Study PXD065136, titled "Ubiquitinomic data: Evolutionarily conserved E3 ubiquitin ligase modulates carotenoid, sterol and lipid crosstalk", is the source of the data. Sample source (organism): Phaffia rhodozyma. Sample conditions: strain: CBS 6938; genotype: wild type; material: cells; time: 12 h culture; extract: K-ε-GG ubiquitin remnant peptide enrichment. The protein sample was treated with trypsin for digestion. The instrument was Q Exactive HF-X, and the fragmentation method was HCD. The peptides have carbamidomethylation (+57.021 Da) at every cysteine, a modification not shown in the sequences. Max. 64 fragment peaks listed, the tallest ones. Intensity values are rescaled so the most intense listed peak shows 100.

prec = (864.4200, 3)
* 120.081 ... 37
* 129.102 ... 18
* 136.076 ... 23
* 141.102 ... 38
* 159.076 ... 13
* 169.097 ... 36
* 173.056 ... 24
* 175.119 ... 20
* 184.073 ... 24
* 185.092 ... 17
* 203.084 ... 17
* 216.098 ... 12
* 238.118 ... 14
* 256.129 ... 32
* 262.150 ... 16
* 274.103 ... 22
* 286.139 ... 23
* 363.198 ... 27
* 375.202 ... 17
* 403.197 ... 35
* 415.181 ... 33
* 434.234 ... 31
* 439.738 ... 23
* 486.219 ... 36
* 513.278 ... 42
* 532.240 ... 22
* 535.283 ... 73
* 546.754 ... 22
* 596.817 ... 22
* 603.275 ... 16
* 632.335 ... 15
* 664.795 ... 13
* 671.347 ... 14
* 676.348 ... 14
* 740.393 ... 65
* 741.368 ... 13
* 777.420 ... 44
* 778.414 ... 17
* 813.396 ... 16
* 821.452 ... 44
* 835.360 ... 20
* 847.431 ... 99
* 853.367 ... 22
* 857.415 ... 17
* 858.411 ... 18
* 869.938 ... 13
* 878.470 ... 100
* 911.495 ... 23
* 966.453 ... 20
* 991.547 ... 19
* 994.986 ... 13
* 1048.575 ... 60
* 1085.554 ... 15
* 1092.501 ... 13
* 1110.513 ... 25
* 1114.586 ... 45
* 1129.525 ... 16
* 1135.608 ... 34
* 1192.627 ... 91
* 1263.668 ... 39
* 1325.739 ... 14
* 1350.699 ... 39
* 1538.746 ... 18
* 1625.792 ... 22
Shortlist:
1) APSFAESYISGMSAGSGLTK[+114.0429]TATSR (99%)
Elemental formula: C109H175N31O40S | Intensity explained: 64% | Protein match: Glycoside hydrolase, family 16 (A0A0F7SR47) | Residues: 66-90 | Taxon: Phaffia rhodozyma | Neutral mass: 2590.238 Da
Fragment assignments:
Imm-F	120.081
Imm-Y	136.076
a2	141.102
internal SA	159.076
b2	169.097
y1	175.119
internal PS	185.092
internal SAG	216.098
b3-H2O	238.118
b3	256.129
y2	262.150
y3	363.198
a4	375.202
b4	403.197
y4	434.234
y7++	439.738
internal PSFAE	532.240
y5	535.283
y11++	596.817
b6	603.275
y12++	632.335
y14++	741.368
y6	777.420
y16++	813.396
b8-H2O	835.360
b8	853.367
parent-H2O+++	858.411
y17++	869.938
y7	878.470
b9	966.453
y8	991.547
y19++	994.986
y9	1048.575
b11-H2O	1092.501
b11	1110.513
y10	1135.608
y11	1192.627
y12	1263.668
y13	1350.699
y15	1538.746
y16	1625.792